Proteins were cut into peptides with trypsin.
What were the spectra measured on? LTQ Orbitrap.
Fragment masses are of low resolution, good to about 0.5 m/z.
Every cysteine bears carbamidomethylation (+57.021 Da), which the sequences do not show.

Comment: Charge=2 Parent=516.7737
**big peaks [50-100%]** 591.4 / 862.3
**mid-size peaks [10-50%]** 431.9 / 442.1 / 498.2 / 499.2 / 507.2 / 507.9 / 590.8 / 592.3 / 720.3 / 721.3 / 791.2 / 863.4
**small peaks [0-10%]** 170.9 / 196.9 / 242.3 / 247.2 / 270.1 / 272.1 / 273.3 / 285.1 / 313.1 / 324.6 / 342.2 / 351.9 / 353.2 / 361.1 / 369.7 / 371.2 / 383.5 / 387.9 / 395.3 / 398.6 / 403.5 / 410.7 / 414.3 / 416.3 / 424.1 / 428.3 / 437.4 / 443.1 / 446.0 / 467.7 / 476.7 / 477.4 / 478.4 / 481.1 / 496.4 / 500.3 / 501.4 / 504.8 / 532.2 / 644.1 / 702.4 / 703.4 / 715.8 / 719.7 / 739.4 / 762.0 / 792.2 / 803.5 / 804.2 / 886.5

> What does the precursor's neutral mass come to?
1031.533 Da [(m/z − 1.00728) × 2].

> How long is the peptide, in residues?
The peptide has 10 residues.

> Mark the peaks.
591.4 (y5), 720.3 (y6 +E), 791.2 (y7 +A), 862.3 (y8 +A), 431.9 (y8²⁺), 467.7 (y9²⁺ +A), 170.9 (b2 +VA), 242.3 (b3 +A), 313.1 (b4 +A), 442.1 (b5 +E), 739.4 (b8 +PVT), 886.5 (b9 +M[Oxidation]), 424.1 (b5-H2O), 285.1 (a4), 507.9 (precursor-H2O²⁺), 443.1 (b5+i), 592.3 (y5+i), 792.2 (y7+i), 863.4 (y8+i)

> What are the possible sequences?
1. VAAAEPVTM[Oxidation]K (prob. 0.99)

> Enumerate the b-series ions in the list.
b2, b3, b4, b5, b8 and b9.

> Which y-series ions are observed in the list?
y5, y6, y7, y8 and y9.

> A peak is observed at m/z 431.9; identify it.
m/z 431.9 corresponds to y8²⁺, i.e. the last 8 residues (AAEPVTMK), charge 2+.

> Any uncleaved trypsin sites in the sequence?
It has none.